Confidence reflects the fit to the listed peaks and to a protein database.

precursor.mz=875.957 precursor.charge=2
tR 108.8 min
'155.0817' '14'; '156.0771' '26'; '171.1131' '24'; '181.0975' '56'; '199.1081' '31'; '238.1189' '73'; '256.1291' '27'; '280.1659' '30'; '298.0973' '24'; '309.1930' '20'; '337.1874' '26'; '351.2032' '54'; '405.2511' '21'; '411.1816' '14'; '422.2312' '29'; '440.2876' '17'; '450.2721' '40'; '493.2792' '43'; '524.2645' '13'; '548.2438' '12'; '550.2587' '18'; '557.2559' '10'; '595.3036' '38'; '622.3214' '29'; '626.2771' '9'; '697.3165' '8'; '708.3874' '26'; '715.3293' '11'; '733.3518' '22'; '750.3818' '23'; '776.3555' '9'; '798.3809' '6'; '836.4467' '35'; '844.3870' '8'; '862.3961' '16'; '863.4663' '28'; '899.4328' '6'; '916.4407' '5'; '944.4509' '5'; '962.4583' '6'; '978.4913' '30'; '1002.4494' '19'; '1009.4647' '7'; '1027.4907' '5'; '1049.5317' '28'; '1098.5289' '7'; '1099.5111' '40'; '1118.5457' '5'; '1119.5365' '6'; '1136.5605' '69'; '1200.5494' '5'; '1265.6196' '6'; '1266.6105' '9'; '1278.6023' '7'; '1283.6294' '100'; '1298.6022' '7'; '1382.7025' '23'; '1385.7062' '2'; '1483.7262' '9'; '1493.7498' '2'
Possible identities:
- LGPTVFSADIQEAFQK, probability 99%
Mods: none | Matched intensity: 57% | Bonds covered: 10 of 15 | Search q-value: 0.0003 | Protein: Hemoglobin subunit beta (hbb, Q91473) | Protein's organism: Salmo salar | Observed mass: 1749.899 Da
Assigned peaks: GP internal 155.0817, b2 171.1131, PT-H2O internal 181.0975, PT internal 199.1081, GPT-H2O internal 238.1189, GPT internal 256.1291, b4-H2O 351.2032, b5-H2O 450.2721, y4 493.2792, y5 622.3214, y6-NH3 733.3518, y6 750.3818, y7 863.4663, y8 978.4913, y9 1049.5317, y10-H2O 1118.5457, y10-NH3 1119.5365, y10 1136.5605, y11-H2O 1265.6196, y11-NH3 1266.6105, y11 1283.6294, y12 1382.7025
Likely co-fragmented peptide: GYGEVLTTC[Carbamidomethyl]C[Carbamidomethyl]GEAEAQTC[Carbamidomethyl]FDTKK, charge 3, m/z 875.71; its peaks: y6 798.3809, y7 899.4328, y8 1027.4907, y9 1098.5289, y11 1298.6022

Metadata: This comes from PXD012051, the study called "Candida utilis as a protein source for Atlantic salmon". The origin of the sample is Salmo salar. Conditions of this sample: material: blood plasma. The digesting enzyme was trypsin. What were the spectra measured on? Q Exactive.